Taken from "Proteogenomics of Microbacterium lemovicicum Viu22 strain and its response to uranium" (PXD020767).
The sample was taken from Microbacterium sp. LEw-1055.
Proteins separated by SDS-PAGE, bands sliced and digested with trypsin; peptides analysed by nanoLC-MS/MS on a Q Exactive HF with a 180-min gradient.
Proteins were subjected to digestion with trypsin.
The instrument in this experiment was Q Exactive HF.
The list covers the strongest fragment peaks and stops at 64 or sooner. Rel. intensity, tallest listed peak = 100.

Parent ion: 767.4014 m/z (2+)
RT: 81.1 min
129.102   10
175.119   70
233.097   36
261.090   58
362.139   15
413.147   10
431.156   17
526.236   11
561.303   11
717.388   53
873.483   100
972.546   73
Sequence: METSIVGVGVGITDR
P(correct): 99%
Formula: C64H112N18O23S | Calculated monoisotopic mass: 1532.7868 Da | Intensity explained: 93% | Bonds covered: 7 of 14 | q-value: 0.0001 | Precursor neutral mass: 1532.788 Da
Fragment annotation: {"y1": 175.119, "a2": 233.097, "b2": 261.090, "b3": 362.139, "b4-H2O": 431.156, "y5": 561.303, "y7": 717.388, "y9": 873.483, "y10": 972.546}